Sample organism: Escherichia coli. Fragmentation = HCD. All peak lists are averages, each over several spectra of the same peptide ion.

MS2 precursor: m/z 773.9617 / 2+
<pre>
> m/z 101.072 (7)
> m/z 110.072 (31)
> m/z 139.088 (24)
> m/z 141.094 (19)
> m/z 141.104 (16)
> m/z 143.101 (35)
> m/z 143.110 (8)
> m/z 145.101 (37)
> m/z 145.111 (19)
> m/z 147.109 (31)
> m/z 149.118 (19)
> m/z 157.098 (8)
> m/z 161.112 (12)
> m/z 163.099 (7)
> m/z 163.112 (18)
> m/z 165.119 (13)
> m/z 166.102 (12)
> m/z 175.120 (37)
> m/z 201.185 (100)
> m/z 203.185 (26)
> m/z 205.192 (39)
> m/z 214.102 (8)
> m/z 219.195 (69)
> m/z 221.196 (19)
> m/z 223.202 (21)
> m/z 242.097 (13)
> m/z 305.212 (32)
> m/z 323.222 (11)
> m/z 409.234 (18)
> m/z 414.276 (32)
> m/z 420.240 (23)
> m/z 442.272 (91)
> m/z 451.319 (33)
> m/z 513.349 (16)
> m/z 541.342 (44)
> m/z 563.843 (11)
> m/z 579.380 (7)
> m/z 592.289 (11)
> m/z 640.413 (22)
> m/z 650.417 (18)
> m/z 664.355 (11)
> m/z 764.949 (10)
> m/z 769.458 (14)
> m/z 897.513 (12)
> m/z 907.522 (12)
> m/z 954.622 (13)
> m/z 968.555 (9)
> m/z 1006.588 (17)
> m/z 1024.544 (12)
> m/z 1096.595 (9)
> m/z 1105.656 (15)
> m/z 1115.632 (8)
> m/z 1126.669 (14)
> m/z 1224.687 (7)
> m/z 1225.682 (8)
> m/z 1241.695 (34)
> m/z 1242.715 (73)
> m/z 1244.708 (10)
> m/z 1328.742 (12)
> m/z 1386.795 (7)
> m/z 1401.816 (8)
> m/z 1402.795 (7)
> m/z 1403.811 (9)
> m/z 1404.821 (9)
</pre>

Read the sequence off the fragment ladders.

At charge 2+, a precursor m/z of 773.9617 gives a neutral mass of 1545.909 Da.

y ions, from the C-terminus, starting at water plus a proton (19.018):
y1 451.319: +432.301 = K(+304.21)
y2 579.380: +128.061 = Q
y3 650.417: +71.037 = A
y5 907.522: +257.105 = a gap consistent with A + W, or E + Q
y6 1006.588: +99.066 = V
y7 1105.656: +99.068 = V
Going from the last y ion to the whole peptide (MH+): 441.26 = H with the terminal +304.21

b ions read from the N-terminal end; the starting point is a proton (1.007):
b1 442.272: +441.265 = H with the terminal +304.21
b2 541.342: +99.070 = V
b3 640.413: +99.071 = V
b4 769.458: +129.045 = E
b5 897.513: +128.055 = Q
b6 968.555: +71.042 = A
b7 1096.595: +128.040 = Q
Delta (MH+ - H2O - last b): 432.31 = K(+304.21)

The matching peptide is (itraq8)-HVVEQAQK(itraq8); 1545.909 Da is its calculated mass.

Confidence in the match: very strong, 99%
Peaks accounted for: 442.272 b1+, 541.342 b2+, 451.319 y1+, 414.276 a1+, 305.212 tag ion, 110.072 imm(H), 640.413 b3+, 650.417 y3+, 1006.588 y6+, 513.349 a2+, 1105.656 y7+, 769.458 b4+, 907.522 y5+, 897.513 b5+, 764.949 prec-H2O++, 968.555 b6+, 1096.595 b7+, 101.072 imm(Q), 579.380 y2+